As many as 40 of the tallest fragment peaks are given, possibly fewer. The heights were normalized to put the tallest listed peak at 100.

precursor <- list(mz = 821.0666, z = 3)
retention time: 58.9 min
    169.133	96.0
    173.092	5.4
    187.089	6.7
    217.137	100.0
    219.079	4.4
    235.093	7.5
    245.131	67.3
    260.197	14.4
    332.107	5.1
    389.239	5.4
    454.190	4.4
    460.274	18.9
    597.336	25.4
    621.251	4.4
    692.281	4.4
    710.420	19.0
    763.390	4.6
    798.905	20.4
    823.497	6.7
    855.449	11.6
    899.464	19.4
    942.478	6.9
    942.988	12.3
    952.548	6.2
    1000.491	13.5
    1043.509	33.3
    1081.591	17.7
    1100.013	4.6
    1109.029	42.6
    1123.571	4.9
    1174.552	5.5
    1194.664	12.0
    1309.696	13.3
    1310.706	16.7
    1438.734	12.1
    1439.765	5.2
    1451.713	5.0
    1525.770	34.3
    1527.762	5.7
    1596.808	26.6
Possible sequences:
1. LMMSDSSLASEDLEELLHAELK, 99%
Chemical formula: C104H173N25O39S2; Calculated monoisotopic mass: 2460.1764 Da; Precursor mass error: +0.6 ppm; Intensity explained: 73%; Bond coverage: 18 of 21; Protein: RanBP2-type domain-containing protein (NEZAVI_LOCUS11291, A0A9P0HI04); Species: Nezara viridula; Neutral mass: 2460.178 Da
Fragment annotation:
217.14,a2
219.08,MS internal
245.13,b2
260.20,y2
332.11,SED internal
389.24,y3
460.27,y4
597.34,y5
710.42,y6
763.39,y13^2+
798.91,y14^2+
823.50,y7
855.45,y15^2+
942.48,y17^2+
952.55,y8
1043.51,y19^2+
1081.59,y9
1100.01,y20-H2O^2+
1109.03,y20^2+
1174.55,y21^2+
1194.66,y10
1309.70,y11
1310.71,y11 13C
1438.73,y12
1525.77,y13
1596.81,y14

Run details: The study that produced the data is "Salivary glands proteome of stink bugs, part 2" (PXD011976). The biological source of the sample is Nezara viridula. The sample: material: salivary glands; sex and stage: mature female; extract: soluble protein extract, trypsin digest. Enzyme used for proteolysis: trypsin. The instrument in this experiment was Q Exactive Plus.